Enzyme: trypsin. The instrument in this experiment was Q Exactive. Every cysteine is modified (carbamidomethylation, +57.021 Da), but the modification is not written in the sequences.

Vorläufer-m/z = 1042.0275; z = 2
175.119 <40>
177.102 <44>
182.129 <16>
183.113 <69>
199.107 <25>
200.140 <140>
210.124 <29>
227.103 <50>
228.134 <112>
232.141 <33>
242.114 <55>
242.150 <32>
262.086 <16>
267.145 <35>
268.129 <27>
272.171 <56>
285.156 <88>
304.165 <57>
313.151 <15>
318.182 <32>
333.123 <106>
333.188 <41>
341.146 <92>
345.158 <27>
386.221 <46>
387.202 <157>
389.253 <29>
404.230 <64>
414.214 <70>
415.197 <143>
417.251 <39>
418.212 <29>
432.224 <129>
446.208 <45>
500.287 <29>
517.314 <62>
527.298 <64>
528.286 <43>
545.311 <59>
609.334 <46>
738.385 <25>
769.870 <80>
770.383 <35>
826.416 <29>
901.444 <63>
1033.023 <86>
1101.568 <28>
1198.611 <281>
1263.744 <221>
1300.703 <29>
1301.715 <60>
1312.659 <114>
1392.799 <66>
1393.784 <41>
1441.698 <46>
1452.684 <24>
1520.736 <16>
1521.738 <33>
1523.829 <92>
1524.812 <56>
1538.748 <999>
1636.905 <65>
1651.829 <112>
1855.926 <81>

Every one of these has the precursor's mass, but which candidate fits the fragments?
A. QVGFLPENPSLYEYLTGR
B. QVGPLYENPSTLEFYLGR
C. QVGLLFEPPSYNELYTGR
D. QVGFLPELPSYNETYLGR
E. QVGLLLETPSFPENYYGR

Option: A; peptide: QVGFLPENPSLYEYLTGR. Matched b and y ion counts: 19 for A, 6 for B, 8 for C, 15 for D and 5 for E.

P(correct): 0.99
Peak labels: 1538.748 [y13], 1198.611 [y10], 415.197 [b4-NH3], 200.140 [a2], 432.224 [b4], 1312.659 [y11], 228.134 [b2], 1651.829 [y14], 341.146 [internal-PEN], 285.156 [b3], 1033.023 [precursor-H2O^2+], 1855.926 [y16], 769.870 [y13^2+], 414.214 [b4-H2O], 527.298 [b5-H2O], 404.230 [a4], 901.444 [y7], 517.314 [a5], 545.311 [b5], 304.165 [internal-VGF], 227.103 [internal-PE], 609.334 [y5], 1441.698 [y12], 528.286 [b5-NH3], 333.188 [y3], 175.119 [y1], 417.251 [internal-VGFL], 267.145 [b3-H2O], 232.141 [y2], 1521.738 [y13-NH3], 318.182 [internal-GFL], 210.124 [b2-H2O], 826.416 [y14^2+], 1101.568 [y9], 268.129 [b3-NH3], 738.385 [y6], 199.107 [internal-PE-CO], 1520.736 [y13-H2O]